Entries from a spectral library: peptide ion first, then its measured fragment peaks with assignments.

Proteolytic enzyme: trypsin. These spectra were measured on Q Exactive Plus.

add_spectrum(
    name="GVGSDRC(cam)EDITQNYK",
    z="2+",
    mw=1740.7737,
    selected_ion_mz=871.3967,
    data={101.071: (11, "immonium Q"), 129.103: (67, "a2"), 130.087: (23, "y1-NH3"), 136.076: (41, "immonium Y"), 147.113: (43, "y1"), 157.098: (12, "b2"), 226.084: 5, 230.114: (15, "internal-TQ"), 243.109: (11, "internal-QN"), 250.119: (16, "internal-NY-CO"), 278.115: (3, "internal-NY"), 292.166: (10, "y2-H2O"), 310.177: (61, "y2"), 344.159: (12, "internal-TQN"), 362.170: 3, 407.193: (20, "y3-NH3"), 424.220: (41, "y3"), 507.219: (3, "internal-TQNY"), 517.239: 6, 518.227: 7, 534.271: (7, "y4-H2O"), 535.252: (17, "y4-NH3"), 545.237: (7, "b10++"), 552.280: (12, "y4"), 572.278: (8, "b6"), 586.756: (6, "b11-H2O++"), 595.267: 3, 595.760: (6, "b11++"), 596.261: (6, "b11++ 13C"), 636.299: (8, "y5-NH3"), 653.327: (29, "y5"), 659.790: (6, "b12++"), 663.808: (18, "y10++"), 716.807: (12, "b13++"), 766.410: (29, "y6"), 793.359: (6, "y13++"), 793.854: (9, "y13++ 13C"), 798.341: (6, "b14++"), 798.842: (10, "b14++ 13C"), 820.290: 7, 833.364: (5, "a8"), 853.877: 10, 861.353: (16, "b8"), 862.385: (22, "precursor-H2O++"), 862.886: (49, "precursor-NH3++"), 881.443: (8, "y7"), 959.353: (4, "b9-NH3"), 976.382: (100, "b9"), 1089.463: (53, "b10"), 1146.494: 11, 1162.509: 9, 1170.511: (3, "y9"), 1172.502: (17, "b11-H2O"), 1190.517: (33, "b11"), 1207.527: 3, 1276.525: 3, 1290.586: 12, 1318.574: (30, "b12"), 1404.624: (3, "a13"), 1432.621: (30, "b13"), 1567.696: (10, "y13-H2O"), 1568.672: (7, "y13-NH3"), 1595.671: (9, "b14"), 1596.655: 8}
)
ID confidence: very strong